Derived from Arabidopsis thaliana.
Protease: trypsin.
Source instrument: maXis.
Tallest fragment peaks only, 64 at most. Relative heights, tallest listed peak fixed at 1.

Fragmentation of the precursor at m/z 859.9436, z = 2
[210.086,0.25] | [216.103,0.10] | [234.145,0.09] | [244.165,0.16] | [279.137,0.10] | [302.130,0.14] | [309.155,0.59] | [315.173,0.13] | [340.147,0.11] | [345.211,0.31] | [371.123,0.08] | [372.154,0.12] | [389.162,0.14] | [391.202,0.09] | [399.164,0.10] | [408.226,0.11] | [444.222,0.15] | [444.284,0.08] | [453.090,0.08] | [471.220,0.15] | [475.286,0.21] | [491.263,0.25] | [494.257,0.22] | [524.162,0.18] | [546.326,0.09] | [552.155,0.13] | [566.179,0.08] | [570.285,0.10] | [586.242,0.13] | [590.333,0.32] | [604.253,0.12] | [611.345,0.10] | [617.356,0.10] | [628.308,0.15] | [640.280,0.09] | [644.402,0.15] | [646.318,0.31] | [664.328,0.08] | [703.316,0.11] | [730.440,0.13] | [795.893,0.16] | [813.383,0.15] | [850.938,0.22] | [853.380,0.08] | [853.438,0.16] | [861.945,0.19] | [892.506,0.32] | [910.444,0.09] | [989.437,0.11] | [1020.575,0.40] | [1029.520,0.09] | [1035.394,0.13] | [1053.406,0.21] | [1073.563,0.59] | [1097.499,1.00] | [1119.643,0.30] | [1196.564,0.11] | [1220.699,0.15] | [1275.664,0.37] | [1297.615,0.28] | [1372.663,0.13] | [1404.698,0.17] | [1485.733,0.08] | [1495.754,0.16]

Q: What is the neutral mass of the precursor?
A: A neutral mass of 1717.873 Da follows from (m/z − 1.00728) × 2.

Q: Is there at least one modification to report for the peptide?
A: Modifications to report: none.

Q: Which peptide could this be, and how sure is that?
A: KWETTPMDIAAQISK
Confidence: secure
Close rivals: none

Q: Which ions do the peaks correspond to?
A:
m/z 234.145: y2
m/z 475.286: y4
m/z 546.326: y5
m/z 617.356: y6
m/z 730.440: y7
m/z 1073.563: y10
m/z 1275.664: y12
m/z 1404.698: y13
m/z 795.893: y14++
m/z 444.222: b3
m/z 646.318: b5
m/z 989.437: b8
m/z 1372.663: b12
m/z 1485.733: b13
m/z 628.308: b5-H2O
m/z 850.938: prec-H2O++

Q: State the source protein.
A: Threonine--tRNA ligase, mitochondrial 1 (THRRS, O04630), residues 89 to 103 (shared; other genes: 3).

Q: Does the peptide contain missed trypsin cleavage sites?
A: Missed sites: 1, after K1.

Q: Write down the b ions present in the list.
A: b3, b5, b8, b12 and b13.

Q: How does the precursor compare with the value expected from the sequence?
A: Since the calculated m/z is 859.9427, the error works out to +1.0 ppm.